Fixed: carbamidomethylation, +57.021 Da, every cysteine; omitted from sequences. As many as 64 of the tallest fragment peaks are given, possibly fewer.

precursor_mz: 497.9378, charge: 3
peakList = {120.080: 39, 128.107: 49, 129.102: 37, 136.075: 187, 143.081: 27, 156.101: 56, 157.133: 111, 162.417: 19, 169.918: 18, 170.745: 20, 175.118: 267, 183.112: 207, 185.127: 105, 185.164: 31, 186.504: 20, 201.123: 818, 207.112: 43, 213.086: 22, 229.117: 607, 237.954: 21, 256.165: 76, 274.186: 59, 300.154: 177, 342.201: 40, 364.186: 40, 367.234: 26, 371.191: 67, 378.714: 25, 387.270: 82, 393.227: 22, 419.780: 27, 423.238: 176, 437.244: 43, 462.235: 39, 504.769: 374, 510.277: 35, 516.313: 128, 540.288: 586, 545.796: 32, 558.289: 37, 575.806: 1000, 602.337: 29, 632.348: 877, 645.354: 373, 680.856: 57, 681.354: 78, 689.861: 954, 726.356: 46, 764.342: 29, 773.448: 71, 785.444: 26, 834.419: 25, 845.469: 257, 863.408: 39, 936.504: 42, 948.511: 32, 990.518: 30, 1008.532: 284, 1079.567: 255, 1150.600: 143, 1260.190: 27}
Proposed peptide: no confident match
Observed mass: 1490.792 Da

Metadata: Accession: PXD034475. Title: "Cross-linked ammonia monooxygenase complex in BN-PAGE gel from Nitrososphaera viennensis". Source organism: Nitrososphaera viennensis EN76. Protein cleavage by trypsin. Mass spectrometer Q Exactive HF, fragmentation HCD.